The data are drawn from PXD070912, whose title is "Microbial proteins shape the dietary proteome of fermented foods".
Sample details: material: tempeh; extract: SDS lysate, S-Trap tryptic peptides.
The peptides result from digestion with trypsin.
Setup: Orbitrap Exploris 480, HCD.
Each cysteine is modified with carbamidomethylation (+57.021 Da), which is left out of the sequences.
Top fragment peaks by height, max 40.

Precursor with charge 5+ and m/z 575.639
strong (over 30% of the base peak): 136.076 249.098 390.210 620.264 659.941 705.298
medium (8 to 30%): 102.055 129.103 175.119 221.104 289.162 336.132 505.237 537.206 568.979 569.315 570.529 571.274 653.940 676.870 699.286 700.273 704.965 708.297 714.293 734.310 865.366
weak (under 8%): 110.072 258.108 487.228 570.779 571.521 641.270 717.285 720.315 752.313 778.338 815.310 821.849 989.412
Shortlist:
1. (-17.03)-QHSSGGYDGDTNKHHGTTGGYNDDTNR (0.90)
Mods: cyclisation to pyroglutamate on the N-terminus; Chemical formula: C115H164N40O48; Backbone bonds with an ion: 11 of 26; Precursor neutral mass: 2873.159 Da
Fragment assignments:
110.072  Imm-H
136.076  Imm-Y
175.119  y1+
221.104  a2+
249.098  b2+
289.162  y2+
336.132  b3+
390.210  y3+
487.228  y4-H2O+
505.237  y4+
537.206  b6+
620.264  y5+
659.941  b20+++
700.273  b7+
714.293  b21+++
717.285  y6-NH3+
734.310  y6+
752.313  b22+++
989.412  b20++